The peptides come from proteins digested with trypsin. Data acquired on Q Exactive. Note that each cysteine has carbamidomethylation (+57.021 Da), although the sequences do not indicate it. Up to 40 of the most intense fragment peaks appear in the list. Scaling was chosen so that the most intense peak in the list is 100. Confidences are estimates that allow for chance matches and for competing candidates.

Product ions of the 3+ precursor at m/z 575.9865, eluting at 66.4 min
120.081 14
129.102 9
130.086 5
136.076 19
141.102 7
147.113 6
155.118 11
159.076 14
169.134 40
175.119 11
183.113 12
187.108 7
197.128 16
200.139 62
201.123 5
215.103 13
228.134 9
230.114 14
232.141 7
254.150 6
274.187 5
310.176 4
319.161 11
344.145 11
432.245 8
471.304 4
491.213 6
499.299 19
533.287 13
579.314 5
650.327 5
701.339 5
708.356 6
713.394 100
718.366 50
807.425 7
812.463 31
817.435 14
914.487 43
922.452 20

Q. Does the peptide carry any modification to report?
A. Nope.

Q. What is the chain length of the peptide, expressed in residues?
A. 17 residues in total.

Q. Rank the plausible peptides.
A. RTGAIVDVPVGQGMLGR
Confidence: confident, 99%

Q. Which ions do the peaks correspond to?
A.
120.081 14 n/a
129.102 9 n/a
130.086 5 n/a
136.076 19 n/a
141.102 7 n/a
147.113 6 n/a
155.118 11 n/a
159.076 14 int TG
169.134 40 int VP-CO
175.119 11 y1
183.113 12 n/a
187.108 7 int VD-CO
197.128 16 int VP
200.139 62 n/a
201.123 5 n/a
215.103 13 int VD
228.134 9 n/a
230.114 14 int TGA
232.141 7 y2
254.150 6 int PVG
274.187 5 n/a
310.176 4 n/a
319.161 11 n/a
344.145 11 n/a
432.245 8 n/a
471.304 4 a5
491.213 6 n/a
499.299 19 b5
533.287 13 y5
579.314 5 n/a
650.327 5 n/a
701.339 5 y7-NH3
708.356 6 n/a
713.394 100 b7
718.366 50 y7
807.425 7 n/a
812.463 31 b8
817.435 14 y8
914.487 43 y9
922.452 20 n/a

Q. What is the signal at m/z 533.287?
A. m/z 533.287 is identified as y5, representing the last 5 residues (GMLGR), charge 1+.

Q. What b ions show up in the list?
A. b5, b7 and b8.